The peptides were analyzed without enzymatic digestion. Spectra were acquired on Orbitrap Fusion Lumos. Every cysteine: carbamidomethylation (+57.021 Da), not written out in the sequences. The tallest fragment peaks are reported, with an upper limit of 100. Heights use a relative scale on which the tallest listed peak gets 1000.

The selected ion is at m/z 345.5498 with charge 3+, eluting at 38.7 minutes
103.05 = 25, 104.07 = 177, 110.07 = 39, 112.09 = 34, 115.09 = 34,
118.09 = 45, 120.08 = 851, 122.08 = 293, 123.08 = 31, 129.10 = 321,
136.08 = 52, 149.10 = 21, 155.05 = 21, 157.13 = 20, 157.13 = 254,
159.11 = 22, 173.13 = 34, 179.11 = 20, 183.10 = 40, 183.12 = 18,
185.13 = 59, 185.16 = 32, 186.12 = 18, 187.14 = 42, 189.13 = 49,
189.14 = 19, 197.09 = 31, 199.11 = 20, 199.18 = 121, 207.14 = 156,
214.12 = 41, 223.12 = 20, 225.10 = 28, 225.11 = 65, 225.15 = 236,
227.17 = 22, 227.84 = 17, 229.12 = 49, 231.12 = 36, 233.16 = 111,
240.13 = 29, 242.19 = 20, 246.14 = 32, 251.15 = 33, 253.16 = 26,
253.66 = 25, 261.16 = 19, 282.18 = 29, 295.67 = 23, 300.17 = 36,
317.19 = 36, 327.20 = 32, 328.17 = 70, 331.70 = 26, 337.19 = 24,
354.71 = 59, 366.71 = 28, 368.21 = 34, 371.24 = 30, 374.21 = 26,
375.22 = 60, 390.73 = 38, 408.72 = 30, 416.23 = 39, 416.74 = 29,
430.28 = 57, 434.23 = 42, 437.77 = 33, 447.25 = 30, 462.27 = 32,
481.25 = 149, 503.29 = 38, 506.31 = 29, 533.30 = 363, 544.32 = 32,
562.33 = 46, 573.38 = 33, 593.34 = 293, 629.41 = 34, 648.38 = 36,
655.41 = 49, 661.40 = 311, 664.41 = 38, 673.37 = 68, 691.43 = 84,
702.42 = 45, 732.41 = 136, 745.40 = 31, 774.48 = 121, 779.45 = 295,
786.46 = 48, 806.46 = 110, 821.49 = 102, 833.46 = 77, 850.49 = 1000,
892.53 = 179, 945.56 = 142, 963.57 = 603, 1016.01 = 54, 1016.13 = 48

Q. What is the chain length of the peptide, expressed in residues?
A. Peptide length = 9 residues.

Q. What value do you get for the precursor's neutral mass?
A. Using (m/z − 1.00728) × 3, the mass is 1033.628 Da.

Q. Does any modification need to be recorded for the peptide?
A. No.

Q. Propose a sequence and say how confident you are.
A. FILKARSTV
Match confidence: almost certain

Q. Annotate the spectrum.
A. immonium R-NH3 (112.09); y1 (118.09); immonium F (120.08); a2 (233.16); b2 (261.16); internal-ARST (416.23); y4 (462.27); y5 (533.30); y6 (661.40); y7 (774.48)

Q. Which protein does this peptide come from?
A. Dynein light chain roadblock-type 1 (DYNLRB1, Q9NP97, Homo sapiens), residues 49 to 57.

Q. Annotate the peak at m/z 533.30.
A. m/z 533.30 is y5: the last 5 residues (ARSTV), charge 1+.